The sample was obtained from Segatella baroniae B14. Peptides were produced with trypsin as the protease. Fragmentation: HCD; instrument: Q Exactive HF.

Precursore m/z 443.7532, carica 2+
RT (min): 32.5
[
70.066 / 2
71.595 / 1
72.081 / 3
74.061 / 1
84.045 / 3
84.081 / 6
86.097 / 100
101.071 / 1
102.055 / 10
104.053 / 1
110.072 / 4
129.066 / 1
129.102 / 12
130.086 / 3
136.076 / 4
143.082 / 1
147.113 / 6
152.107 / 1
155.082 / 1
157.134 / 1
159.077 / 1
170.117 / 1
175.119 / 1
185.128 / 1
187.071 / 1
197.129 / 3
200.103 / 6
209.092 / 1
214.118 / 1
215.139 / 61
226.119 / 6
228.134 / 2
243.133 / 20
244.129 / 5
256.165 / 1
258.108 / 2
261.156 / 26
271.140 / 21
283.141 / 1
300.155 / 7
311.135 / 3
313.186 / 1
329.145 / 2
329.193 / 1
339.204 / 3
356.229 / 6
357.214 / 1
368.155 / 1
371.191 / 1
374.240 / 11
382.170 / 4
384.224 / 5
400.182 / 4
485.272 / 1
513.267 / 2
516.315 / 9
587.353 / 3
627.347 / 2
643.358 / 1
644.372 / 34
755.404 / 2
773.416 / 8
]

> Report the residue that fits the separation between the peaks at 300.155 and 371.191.
Observed 71.036, residue mass 71.037, matched to alanine (A).

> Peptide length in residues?
The peptide has 9 residues.

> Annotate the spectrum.
y1 = 147.113; y2 = 261.156; y3 = 374.240; y5 = 516.315; y6 = 587.353; y7 = 644.372; y8 = 773.416; b2 = 243.133; b3 = 300.155; b4 = 371.191; b6 = 513.267; y1-H2O = 129.102; y1-NH3 = 130.086; y2-NH3 = 244.129; y3-H2O = 356.229; y3-NH3 = 357.214; y7-NH3 = 627.347; y8-H2O = 755.404; a2 = 215.139; a6 = 485.272; internal GA-CO = 101.071; internal GA = 129.066; internal AA = 143.082; internal AI-CO = 157.134; internal EG-CO = 159.077; internal AI = 185.128; internal EG = 187.071; internal GAA = 200.103; internal AAA = 214.118; internal IN = 228.134; internal AAI = 256.165; internal EGA = 258.108; internal GAAA = 271.140; internal EGAA = 329.145; E-H2O immonium = 84.045; K-NH3 immonium = 84.081; L/I immonium = 86.097; E immonium = 102.055

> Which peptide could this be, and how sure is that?
LEGAAAINK
P(correct): 99%

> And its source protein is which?
DUF4301 domain-containing protein (PBR_1929, D8DWA1), residues 35 to 43.

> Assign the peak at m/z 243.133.
The peak at m/z 243.133 is the ion b2, which here means the first 2 residues (LE), charge 1+.

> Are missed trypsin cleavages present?
No.